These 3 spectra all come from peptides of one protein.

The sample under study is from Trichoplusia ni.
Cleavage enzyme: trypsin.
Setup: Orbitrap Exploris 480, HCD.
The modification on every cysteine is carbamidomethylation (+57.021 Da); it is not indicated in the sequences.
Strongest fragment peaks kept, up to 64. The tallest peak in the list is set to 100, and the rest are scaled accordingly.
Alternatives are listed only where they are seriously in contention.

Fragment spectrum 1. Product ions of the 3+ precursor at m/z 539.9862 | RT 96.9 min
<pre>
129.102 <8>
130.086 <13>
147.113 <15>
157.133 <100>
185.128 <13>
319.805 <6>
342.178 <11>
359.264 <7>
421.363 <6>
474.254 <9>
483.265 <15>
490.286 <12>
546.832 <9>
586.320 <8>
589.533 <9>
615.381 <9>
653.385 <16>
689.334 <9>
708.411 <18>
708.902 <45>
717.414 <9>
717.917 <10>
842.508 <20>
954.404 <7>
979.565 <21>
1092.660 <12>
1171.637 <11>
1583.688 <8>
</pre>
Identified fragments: 147.113 [y1 +K]; 359.264 [y3 +LV]; 615.381 [y5 +QQ]; 842.508 [y7 +NI]; 979.565 [y8 +H]; 490.286 [y8 2+]; 1092.660 [y9 +L]; 546.832 [y9 2+]; 653.385 [y11 2+ +NV]; 717.414 [y12 2+ +Q]; 185.128 [b2 +AI]; 129.102 [y1-H2O]; 130.086 [y1-NH3]; 708.902 [y12-NH3 2+]; 157.133 [a2]; 342.178 [int. QNV]; 717.917 [y12 2+ M+1]
Peptide matches:
  AIQNVLHNIQQLVK	confident

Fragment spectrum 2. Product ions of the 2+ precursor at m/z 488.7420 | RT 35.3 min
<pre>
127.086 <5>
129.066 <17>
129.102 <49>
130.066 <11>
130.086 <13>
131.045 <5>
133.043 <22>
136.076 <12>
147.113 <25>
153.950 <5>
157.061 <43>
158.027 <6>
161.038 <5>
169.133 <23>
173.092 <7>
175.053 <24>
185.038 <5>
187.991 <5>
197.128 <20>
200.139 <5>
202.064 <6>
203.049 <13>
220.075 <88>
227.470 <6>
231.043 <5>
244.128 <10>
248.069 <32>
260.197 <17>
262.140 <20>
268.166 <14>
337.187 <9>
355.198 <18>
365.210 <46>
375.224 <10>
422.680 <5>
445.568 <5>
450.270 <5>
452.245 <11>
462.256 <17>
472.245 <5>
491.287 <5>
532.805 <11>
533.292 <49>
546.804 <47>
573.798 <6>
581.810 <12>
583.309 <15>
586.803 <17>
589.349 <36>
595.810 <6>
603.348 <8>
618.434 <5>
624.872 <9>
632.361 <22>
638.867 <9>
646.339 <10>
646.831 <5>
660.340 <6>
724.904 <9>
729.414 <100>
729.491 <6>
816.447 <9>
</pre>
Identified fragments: 147.113 [y1 +K]; 262.140 [y2 +D]; 375.224 [y3 +I]; 462.256 [y4 +S]; 533.292 [y5 +A]; 632.361 [y6 +V]; 729.414 [y7 +P]; 365.210 [y7 2+]; 816.447 [y8 +S]; 248.069 [b2 +CS]; 129.102 [y1-H2O]; 130.086 [y1-NH3]; 244.128 [y2-H2O]; 133.043 [a1]; 220.075 [a2]; 169.133 [int. PV-CO]; 197.128 [int. PV]; 268.166 [int. PVA]; 355.198 [int. SPVA]; 583.309 [int. PVASID]
Peptide matches:
  CSPVASIDK	confident

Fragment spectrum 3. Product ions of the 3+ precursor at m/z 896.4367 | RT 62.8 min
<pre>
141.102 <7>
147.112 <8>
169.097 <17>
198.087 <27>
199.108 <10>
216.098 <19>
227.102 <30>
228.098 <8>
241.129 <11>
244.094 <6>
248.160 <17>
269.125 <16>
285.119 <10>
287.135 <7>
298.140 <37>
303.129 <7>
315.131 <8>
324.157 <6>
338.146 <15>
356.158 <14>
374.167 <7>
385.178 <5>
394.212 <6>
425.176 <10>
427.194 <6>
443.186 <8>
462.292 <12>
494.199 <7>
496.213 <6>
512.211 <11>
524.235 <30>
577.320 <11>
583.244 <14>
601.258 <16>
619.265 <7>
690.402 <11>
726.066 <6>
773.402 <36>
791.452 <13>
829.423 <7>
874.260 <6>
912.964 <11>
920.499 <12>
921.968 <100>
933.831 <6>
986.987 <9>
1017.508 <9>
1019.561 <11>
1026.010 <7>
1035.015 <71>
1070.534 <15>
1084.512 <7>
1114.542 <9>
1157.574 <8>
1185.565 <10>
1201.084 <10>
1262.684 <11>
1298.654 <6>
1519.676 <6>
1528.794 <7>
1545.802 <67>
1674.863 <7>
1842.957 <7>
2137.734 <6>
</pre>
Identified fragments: 147.112 [y1 +K]; 248.160 [y2 +T]; 462.292 [y4 +TL]; 577.320 [y5 +D]; 690.402 [y6 +I]; 791.452 [y7 +T]; 920.499 [y8 +E]; 1019.561 [y9 +V]; 1262.684 [y11 +DK]; 1545.802 [y14 +PAD]; 773.402 [y14 2+]; 921.968 [y17 2+ +PAE]; 1035.015 [y19 2+ +PE]; 1070.534 [y20 2+ +A]; 1157.574 [y22 2+ +SS]; 1201.084 [y23 2+ +S]; 216.098 [b3 +AGS]; 287.135 [b4 +A]; 374.167 [b5 +S]; 619.265 [b8 +SSA]; 912.964 [y17-H2O 2+]; 1026.010 [y19-H2O 2+]; 198.087 [b3-H2O]; 269.125 [b4-H2O]; 356.158 [b5-H2O]; 443.186 [b6-H2O]; 601.258 [b8-H2O]; 141.102 [int. AP-CO]; 169.097 [int. AP]; 199.108 [int. PE-CO]; 227.102 [int. PE]; 298.140 [int. APE]; 303.129 [int. GSAS]; 324.157 [int. PEP]; 524.235 [int. PEPAE]
Peptide matches:
  AGSASSSAPEPAEPADDKVETIDTLTK	confident

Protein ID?
Uncharacterized protein LOC113503913 isoform X1 (LOC113503913, A0A7E5WM65).